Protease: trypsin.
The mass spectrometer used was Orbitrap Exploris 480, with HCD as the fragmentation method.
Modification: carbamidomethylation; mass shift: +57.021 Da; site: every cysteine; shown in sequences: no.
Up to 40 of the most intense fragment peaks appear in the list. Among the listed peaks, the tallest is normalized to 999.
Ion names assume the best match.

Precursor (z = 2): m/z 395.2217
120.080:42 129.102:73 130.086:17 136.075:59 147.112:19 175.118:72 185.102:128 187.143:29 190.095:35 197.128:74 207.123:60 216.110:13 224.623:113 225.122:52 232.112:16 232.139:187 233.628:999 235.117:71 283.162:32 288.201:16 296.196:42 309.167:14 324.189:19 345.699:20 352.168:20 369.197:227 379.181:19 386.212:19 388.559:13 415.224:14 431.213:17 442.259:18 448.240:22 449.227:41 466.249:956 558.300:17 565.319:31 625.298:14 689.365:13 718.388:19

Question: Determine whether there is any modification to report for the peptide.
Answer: Yes, it bears cyclisation to pyroglutamate on the N-terminus.

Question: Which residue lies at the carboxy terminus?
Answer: Arginine (R).

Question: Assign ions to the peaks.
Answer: y1 at 175.12, y2 at 232.14, y3 at 369.20, y4 at 466.25, y4^2 at 233.63, y5 at 565.32, y5^2 at 283.16, b2 at 225.12, b3 at 324.19, b5 at 558.30, y3-NH3 at 352.17, y4-H2O at 448.24, y4-NH3 at 449.23, a2 at 197.13, a3 at 296.20, p-H2O^2 at 386.21, internal PH-CO at 207.12, internal PH at 235.12

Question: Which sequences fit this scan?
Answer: [Gln->pyro-Glu]-QLVPHGR - 99%